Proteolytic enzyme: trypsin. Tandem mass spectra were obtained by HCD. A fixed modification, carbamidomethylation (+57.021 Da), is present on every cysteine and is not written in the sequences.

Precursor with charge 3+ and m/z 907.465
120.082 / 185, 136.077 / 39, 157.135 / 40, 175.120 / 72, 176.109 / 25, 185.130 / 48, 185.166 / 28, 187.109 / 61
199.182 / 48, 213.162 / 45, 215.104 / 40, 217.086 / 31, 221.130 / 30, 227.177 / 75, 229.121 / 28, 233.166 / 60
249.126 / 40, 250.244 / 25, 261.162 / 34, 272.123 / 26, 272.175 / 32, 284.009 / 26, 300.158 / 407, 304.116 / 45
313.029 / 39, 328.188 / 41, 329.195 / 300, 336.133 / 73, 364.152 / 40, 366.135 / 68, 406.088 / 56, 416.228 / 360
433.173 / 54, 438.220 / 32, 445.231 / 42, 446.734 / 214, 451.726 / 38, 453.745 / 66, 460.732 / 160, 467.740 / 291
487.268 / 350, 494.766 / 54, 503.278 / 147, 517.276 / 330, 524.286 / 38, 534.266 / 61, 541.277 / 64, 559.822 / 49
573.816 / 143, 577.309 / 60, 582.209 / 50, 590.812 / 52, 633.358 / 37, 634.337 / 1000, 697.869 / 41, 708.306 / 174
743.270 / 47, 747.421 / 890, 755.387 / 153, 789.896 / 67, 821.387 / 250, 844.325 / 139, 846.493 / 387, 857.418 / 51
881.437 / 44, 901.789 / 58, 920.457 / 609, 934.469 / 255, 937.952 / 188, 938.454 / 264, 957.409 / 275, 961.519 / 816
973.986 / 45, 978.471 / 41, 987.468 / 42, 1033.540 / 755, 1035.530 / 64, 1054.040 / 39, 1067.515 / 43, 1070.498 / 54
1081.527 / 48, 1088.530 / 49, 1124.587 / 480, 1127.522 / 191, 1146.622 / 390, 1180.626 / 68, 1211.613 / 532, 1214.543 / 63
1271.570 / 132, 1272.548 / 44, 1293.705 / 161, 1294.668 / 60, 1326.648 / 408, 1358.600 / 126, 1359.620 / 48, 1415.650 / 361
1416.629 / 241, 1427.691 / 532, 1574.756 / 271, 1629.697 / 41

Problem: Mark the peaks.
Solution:
m/z 175.120: y1
m/z 272.175: y2
m/z 329.195: y3
m/z 416.228: y4
m/z 487.268: y5
m/z 634.337: y6
m/z 747.421: y7
m/z 846.493: y8
m/z 961.519: y9
m/z 1124.587: y10
m/z 1211.613: y11
m/z 1326.648: y12
m/z 697.869: b12^2+
m/z 755.387: b13^2+
m/z 937.952: b16^2+
m/z 987.468: b17^2+
m/z 789.896: b14-18^2+
m/z 978.471: b17-18^2+
m/z 1035.530: b18-17^2+
m/z 901.789: p-17^3+
m/z 185.166: internal-LV-28
m/z 187.109: internal-DV-28
m/z 199.182: internal-IL-28
m/z 213.162: internal-LV
m/z 215.104: internal-DV
m/z 227.177: internal-IL
m/z 229.121: internal-DL
m/z 233.166: internal-LF-28
m/z 261.162: internal-LF
m/z 328.188: internal-DLV
m/z 366.135: internal-DSY
m/z 120.082: immonium F
m/z 136.077: immonium Y
m/z 938.454: b16^2+ isotope

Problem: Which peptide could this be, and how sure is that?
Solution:
- [Acetyl]-HADKEDLVILFADSYDVLFASGPR (confident)